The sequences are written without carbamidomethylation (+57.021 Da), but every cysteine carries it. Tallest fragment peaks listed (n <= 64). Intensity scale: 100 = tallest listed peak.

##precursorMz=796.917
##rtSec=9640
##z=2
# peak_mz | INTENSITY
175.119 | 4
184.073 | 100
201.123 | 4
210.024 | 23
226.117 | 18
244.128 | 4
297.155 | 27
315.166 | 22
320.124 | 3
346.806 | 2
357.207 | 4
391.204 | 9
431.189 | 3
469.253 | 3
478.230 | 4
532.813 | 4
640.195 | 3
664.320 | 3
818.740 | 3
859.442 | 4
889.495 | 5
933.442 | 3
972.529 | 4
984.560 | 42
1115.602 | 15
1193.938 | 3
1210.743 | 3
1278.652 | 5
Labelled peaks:
175.119,y1 +R
984.560,y8
1115.602,y9 +M
1278.652,y10 +Y
244.128,b2 +(+43.01)-LS
315.166,b3 +A
478.230,b4 +Y
226.117,b2-H2O
297.155,b3-H2O
Proposed peptide: (+43.01)-LSAYMPWINSVLR (prob. 40%)
Neutral mass: 1591.819 Da

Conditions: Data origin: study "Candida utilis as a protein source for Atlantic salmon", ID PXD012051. Sample source (organism): Salmo salar. Peptides were produced with trypsin as the protease. Instrument for these spectra: Q Exactive.